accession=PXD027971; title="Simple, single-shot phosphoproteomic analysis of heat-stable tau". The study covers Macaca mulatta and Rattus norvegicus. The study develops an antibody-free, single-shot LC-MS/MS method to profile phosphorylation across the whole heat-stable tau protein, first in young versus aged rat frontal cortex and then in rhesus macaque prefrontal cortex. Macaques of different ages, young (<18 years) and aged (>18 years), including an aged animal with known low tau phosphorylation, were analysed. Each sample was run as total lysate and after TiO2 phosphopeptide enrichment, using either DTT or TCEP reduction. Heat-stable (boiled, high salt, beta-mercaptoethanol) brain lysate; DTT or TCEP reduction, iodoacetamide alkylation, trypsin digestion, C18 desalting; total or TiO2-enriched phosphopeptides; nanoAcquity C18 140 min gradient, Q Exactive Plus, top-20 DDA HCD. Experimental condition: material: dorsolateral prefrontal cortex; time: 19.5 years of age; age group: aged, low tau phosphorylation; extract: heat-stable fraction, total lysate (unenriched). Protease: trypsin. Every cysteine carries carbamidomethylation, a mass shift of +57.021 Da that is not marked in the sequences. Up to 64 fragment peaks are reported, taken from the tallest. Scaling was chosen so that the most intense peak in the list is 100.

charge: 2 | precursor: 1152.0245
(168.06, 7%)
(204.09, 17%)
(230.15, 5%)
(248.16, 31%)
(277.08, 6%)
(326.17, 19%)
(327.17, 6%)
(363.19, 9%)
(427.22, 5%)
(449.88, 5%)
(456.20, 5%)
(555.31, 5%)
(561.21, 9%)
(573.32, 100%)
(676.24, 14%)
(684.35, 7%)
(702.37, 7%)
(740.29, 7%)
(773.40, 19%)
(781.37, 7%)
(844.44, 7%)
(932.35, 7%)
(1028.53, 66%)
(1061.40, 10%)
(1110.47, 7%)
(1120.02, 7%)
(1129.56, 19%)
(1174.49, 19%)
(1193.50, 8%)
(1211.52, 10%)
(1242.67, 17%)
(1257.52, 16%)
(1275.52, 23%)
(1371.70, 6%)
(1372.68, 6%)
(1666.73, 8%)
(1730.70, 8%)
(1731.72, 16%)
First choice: M(+15.99)EFHDQQELTPSAAEPLDTK, confident, 99%
Formula: C98H151N25O37S
Precursor error: -3.4 ppm
Matched intensity: 86%
Backbone bonds with an ion: 13 of 19
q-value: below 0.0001
Marked peaks: y2-H2O at 230.15; y2 at 248.16; b2 at 277.08; int PLD at 326.17; int PSAA at 327.17; y3 at 363.19; int PLDT at 427.22; int PSAAE at 456.20; y5-H2O at 555.31; b4 at 561.21; y5 at 573.32; b5 at 676.24; y6-H2O at 684.35; y6 at 702.37; b6-CH4SO at 740.29; y7 at 773.40; y8 at 844.44; b7 at 932.35; y10 at 1028.53; b8 at 1061.40; y11 at 1129.56; b9 at 1174.49; b10-CH4SO at 1211.52; y12 at 1242.67; b10-H2O at 1257.52; b10 at 1275.52; y13 at 1371.70; b15-CH4SO at 1666.73; b15 at 1730.70